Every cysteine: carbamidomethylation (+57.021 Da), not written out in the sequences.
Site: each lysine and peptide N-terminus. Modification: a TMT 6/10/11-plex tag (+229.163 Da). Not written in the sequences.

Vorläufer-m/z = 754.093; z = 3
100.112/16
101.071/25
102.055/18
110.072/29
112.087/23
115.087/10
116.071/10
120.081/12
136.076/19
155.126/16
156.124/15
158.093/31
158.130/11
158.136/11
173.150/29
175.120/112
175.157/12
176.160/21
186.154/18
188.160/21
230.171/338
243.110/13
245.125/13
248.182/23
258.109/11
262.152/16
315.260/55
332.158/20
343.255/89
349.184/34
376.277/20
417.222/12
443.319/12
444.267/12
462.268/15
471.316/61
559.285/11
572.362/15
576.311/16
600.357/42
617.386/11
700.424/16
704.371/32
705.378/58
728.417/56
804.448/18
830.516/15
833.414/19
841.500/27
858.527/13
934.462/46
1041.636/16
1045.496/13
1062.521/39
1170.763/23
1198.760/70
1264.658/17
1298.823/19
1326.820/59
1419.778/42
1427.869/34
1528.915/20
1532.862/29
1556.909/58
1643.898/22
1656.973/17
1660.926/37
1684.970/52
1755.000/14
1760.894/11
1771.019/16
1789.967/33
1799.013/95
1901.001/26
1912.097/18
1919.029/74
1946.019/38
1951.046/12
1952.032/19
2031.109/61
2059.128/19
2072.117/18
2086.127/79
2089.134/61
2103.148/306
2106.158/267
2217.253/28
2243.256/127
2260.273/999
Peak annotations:
175.120,y1
262.152,y2
349.184,y3
462.268,y4
576.311,y5
704.371,y6
833.414,y7
934.462,y8
1062.521,y9
1419.778,y10
1532.862,y11
1660.926,y12
1789.967,y13
343.255,b1
471.316,b2
600.357,b3
728.417,b4
841.500,b5
1198.760,b6
1326.820,b7
1427.869,b8
1556.909,b9
1684.970,b10
1799.013,b11
1912.097,b12
158.093,y1-NH3
245.125,y2-NH3
332.158,y3-NH3
559.285,y5-NH3
1045.496,y9-NH3
1643.898,y12-NH3
1901.001,y14-NH3
315.260,a1
443.319,a2
572.362,a3
700.424,a4
1170.763,a6
1298.823,a7
1528.915,a9
1656.973,a10
1771.019,a11
2260.273,parent
101.071,imm. Q
102.055,imm. E
112.087,imm. R-NH3
230.171,whole tag
ID: LQEQLKQTEQNISSR
Reliability: confident, 99%
Modifications: only the fixed ones | Theoretical neutral mass: 2259.2589 Da | Intensity explained: 64% | Protein match: E3 ubiquitin-protein ligase LRSAM1 (LRSAM1, Q6UWE0) | Order not fixed by the main ion series: none

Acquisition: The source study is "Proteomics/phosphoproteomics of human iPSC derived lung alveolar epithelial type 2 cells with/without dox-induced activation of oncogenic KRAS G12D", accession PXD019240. Organism: Homo sapiens. For digestion, trypsin was used. The instrument was Q Exactive HF-X. Peaks come from MaxQuant's processed lists, in which most multiply charged fragments are given as 1+.